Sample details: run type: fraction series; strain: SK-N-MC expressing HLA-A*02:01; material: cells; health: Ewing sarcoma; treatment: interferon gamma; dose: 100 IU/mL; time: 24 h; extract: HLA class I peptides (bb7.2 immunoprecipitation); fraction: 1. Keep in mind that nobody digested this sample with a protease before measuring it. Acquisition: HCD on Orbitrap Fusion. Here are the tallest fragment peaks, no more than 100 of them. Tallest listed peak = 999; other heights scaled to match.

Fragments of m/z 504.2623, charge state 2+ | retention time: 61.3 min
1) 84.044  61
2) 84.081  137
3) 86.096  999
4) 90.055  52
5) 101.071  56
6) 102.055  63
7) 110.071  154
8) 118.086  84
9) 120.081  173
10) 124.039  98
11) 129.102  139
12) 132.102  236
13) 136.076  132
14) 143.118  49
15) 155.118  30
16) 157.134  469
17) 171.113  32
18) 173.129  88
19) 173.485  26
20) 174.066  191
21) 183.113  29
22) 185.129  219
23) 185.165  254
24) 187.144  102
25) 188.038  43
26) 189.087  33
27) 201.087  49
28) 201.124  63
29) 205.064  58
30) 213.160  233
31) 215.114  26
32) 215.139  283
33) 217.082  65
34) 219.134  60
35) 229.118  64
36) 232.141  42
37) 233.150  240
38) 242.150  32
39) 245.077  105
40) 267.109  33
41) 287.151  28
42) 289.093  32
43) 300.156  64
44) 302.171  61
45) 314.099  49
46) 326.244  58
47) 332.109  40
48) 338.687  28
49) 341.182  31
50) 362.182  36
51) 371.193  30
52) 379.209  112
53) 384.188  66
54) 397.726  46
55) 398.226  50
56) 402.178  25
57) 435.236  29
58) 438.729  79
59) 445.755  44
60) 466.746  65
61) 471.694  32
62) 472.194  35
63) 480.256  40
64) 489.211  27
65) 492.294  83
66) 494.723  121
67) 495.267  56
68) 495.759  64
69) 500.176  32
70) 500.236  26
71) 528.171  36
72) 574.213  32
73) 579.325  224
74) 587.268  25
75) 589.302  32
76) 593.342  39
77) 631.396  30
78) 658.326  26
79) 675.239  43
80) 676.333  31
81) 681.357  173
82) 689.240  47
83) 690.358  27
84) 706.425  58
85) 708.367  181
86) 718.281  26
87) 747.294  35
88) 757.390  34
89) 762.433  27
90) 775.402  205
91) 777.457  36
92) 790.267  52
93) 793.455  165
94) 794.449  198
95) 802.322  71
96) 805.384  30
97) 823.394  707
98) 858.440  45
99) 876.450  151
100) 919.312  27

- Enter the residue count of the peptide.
  9 amino acid residues.

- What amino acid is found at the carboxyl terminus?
  Glycine, symbol G.

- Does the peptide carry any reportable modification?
  No.

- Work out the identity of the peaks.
  84.044 -> immonium E-H2O; 86.096 -> immonium L/I; 102.055 -> immonium E; 120.081 -> immonium F; 157.134 -> a2+; 185.129 -> b2+; 215.114 -> y2-NH3+; 232.141 -> y2+; 300.156 -> b3+; 314.099 -> DES-H2O internal; 332.109 -> DES internal; 362.182 -> y3-NH3+; 379.209 -> y3+; 466.746 -> b8++; 492.294 -> y4+; 579.325 -> y5+; 690.358 -> y6-H2O+; 708.367 -> y6+; 805.384 -> y7-H2O+; 823.394 -> y7+

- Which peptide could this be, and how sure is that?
  ALDESLFRG (99%)
Probable second peptide in the scan: KLSEMSVTL, 2+, precursor 504.28. Ions: 132.102 -> y1+; 233.150 -> y2+; 589.302 -> b5+; 676.333 -> b6+; 775.402 -> b7+; 876.450 -> b8+